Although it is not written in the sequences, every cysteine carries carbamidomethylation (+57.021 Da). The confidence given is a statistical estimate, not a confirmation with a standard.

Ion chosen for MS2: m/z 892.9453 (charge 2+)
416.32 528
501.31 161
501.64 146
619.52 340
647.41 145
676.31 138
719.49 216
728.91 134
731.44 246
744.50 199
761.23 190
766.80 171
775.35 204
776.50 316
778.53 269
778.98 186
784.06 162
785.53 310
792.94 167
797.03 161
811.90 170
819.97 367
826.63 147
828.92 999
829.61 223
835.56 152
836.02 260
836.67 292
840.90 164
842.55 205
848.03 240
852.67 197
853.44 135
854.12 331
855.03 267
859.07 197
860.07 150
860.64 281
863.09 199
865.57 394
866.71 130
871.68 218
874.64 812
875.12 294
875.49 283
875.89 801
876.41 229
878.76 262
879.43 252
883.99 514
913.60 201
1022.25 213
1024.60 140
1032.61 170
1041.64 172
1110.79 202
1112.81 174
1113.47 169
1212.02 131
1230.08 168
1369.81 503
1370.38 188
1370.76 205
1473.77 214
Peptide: SIEEDVAQHTSGDLRK
Confidence in the match: confident
PTMs: none; Bonds covered: 7 of 15; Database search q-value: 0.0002; Order taken from the database: S1-I2, E3-V6, T10-D13, L14-R15
Fragment annotation:
m/z 416.32: y3
m/z 776.50: y7
m/z 913.60: y8
m/z 1041.64: y9
m/z 1112.81: y10
m/z 792.94: y14^2+
m/z 744.50: b7
m/z 1369.81: b13
m/z 819.97: b15^2+
m/z 1024.60: y9-NH3
m/z 883.99: p-H2O^2+

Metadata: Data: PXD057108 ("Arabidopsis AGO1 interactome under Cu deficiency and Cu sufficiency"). Species of origin: Arabidopsis thaliana. Sample details: strain: Col-0; material: seedlings; time: 12 days growth; extract: Strep-Tactin affinity purification of TST-AGO1 complexes. Proteolysis: trypsin. Instrument = Orbitrap Fusion; fragmentation = CID. Fragment masses are of low resolution, good to about 0.5 m/z.